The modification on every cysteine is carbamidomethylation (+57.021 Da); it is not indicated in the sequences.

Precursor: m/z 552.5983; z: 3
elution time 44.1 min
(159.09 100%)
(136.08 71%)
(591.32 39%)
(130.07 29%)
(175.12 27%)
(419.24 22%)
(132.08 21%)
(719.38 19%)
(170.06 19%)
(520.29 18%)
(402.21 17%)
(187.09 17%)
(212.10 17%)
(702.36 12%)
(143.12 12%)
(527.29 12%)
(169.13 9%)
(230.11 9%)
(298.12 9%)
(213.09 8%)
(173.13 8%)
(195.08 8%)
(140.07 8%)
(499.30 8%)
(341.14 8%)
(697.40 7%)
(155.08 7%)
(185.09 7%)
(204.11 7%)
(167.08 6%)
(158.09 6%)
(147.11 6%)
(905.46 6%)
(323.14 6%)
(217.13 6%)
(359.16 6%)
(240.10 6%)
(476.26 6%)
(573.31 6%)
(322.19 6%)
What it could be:
1) QTEQTYWQATPFR	99%
Precursor error: -0.5 ppm | Bond coverage: 9 of 12 | Neutral mass: 1654.773 Da
Fragment matches: 175.12: y1 +R, 322.19: y2 +F, 419.24: y3 +P, 520.29: y4 +T, 591.32: y5 +A, 719.38: y6 +Q, 905.46: y7 +W, 230.11: b2 +QT, 359.16: b3 +E, 158.09: y1-NH3, 402.21: y3-NH3, 573.31: y5-H2O, 702.36: y6-NH3, 212.10: b2-H2O, 213.09: b2-NH3, 341.14: b3-H2O, 136.08: Y immonium, 159.09: W immonium

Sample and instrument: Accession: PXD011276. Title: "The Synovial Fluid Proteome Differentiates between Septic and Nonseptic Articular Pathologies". Species of origin: Equus caballus. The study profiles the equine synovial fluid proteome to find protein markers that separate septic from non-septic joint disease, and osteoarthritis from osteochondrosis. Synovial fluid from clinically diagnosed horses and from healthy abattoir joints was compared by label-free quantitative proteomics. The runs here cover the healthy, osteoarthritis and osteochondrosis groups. Recorded for this sample: material: synovial fluid; health: osteoarthritis; extract: ProteoMiner low-abundance protein enrichment, on-bead tryptic digest. The proteins underwent trypsin digestion. Measurements were performed with Q Exactive as the instrument.